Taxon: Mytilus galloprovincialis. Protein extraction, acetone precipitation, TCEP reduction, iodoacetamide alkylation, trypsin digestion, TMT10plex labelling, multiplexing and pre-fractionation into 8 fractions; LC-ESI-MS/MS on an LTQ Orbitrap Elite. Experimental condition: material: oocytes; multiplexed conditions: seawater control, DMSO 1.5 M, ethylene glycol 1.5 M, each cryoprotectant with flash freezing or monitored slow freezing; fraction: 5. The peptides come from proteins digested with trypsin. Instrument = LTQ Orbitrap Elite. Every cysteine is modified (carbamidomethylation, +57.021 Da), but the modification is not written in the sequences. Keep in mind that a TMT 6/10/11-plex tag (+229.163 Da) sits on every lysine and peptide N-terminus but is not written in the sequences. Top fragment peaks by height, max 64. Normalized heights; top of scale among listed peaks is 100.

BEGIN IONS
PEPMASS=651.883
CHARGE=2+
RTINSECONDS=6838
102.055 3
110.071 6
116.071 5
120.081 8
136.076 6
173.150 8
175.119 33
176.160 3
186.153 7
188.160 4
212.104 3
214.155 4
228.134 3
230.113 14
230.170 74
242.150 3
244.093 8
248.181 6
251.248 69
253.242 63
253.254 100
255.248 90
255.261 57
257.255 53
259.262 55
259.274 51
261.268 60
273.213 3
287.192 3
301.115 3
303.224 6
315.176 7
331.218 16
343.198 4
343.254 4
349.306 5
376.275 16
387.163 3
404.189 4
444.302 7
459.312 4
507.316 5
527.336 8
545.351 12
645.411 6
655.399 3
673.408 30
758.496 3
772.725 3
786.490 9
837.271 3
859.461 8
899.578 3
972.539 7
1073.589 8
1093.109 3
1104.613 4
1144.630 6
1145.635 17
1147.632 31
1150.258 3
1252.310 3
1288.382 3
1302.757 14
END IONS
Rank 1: TITQILNDR
Match confidence: good
PTMs: only the fixed ones
Chemical formula: C53[13C]4H100N15[15N]O18
Calculated monoisotopic mass: 1301.7506 Da
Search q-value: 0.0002
Source protein: Thioredoxin domain-containing protein (MGAL_10B078904, A0A8B6DZP1)
Position in protein: 159-167
Species: Mytilus galloprovincialis
Interpreted peaks: 175.119 (y1), 404.189 (y3), 859.461 (y7), 972.539 (y8), 331.218 (b1), 444.302 (b2), 545.351 (b3), 673.408 (b4), 786.490 (b5), 899.578 (b6), 387.163 (y3-17), 527.336 (b3-18), 655.399 (b4-18), 303.224 (a1), 645.411 (a4), 758.496 (a5), 1302.757 (prec), 230.170 (cleaved tag)